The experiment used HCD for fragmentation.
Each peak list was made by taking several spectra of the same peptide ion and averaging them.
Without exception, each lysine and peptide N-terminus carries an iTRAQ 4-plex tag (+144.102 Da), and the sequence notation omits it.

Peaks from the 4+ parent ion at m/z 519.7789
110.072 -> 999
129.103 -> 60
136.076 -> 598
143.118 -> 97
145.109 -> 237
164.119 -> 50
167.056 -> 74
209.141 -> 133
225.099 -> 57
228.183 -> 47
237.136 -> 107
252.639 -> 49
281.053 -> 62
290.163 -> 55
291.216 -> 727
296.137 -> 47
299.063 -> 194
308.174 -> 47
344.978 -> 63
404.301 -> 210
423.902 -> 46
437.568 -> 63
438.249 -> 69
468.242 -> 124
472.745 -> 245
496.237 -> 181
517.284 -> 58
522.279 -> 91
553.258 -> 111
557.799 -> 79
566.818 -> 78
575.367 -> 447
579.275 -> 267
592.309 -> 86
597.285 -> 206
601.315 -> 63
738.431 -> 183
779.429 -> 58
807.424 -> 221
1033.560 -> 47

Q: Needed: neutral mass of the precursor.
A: The neutral mass is 2075.086 Da, from (m/z − 1.00728) × 4.

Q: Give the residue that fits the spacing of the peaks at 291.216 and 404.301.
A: A difference of 113.085 is observed; it matches leucine or isoleucine (L/I), residue mass 113.084.

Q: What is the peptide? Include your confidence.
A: MGYTPLHVASHYGNIK (0.99)

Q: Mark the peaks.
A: 110.072 is H immonium | 291.216 is y1 | 136.076 is Y immonium | 575.367 is y4 | 579.275 is b4-H2O | 472.745 is b7^2+ | 145.109 is whole tag | 807.424 is b6 | 404.301 is y2 | 597.285 is b4 | 738.431 is y5 | 496.237 is b3 | 209.141 is int(HV-CO) | 468.242 is a3 | 237.136 is int(HV) | 522.279 is b8^2+ | 592.309 is b10-H2O^2+ | 557.799 is b9^2+ | 566.818 is y9^2+ | 438.249 is y6^2+ | 601.315 is b10^2+ | 779.429 is a6 | 517.284 is y8^2+ | 225.099 is int(SH) | 1033.560 is y8 | 296.137 is int(ASH) | 308.174 is int(HVA) | 423.902 is y10^3+

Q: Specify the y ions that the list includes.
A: y1, y2, y4, y5, y6, y8, y9 and y10.

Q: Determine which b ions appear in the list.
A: b3, b4, b6, b7, b8, b9 and b10.

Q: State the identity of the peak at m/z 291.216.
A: The ion y1 accounts for m/z 291.216: the last residue (K), charge 1+.